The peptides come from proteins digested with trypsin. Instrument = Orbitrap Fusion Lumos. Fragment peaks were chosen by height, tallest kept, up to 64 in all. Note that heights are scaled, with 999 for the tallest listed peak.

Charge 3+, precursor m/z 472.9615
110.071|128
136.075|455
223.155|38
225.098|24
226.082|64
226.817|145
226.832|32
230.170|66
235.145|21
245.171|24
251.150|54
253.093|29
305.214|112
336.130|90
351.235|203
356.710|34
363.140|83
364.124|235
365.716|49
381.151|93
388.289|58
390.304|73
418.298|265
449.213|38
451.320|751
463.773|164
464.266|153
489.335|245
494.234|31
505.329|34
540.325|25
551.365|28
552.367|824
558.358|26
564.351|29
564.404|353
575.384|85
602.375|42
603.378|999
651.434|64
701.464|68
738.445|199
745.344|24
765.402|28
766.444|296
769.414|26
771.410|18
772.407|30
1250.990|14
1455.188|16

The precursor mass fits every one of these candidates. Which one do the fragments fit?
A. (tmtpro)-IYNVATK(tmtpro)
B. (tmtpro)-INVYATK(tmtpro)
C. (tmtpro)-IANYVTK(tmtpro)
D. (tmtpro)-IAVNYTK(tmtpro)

C, (tmtpro)-IANYVTK(tmtpro).

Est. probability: 99%
Peak identities: 451.32 [y1+ +K(tmtpro)], 552.37 [y2+ +T], 651.43 [y3+ +V], 418.30 [b1+ +(tmtpro)-I], 489.34 [b2+ +A], 603.38 [b3+ +N], 766.44 [b4+ +Y], 390.30 [a1+], 575.38 [a3+], 738.45 [a4+], 136.08 [Y immonium], 305.21 [intact tag]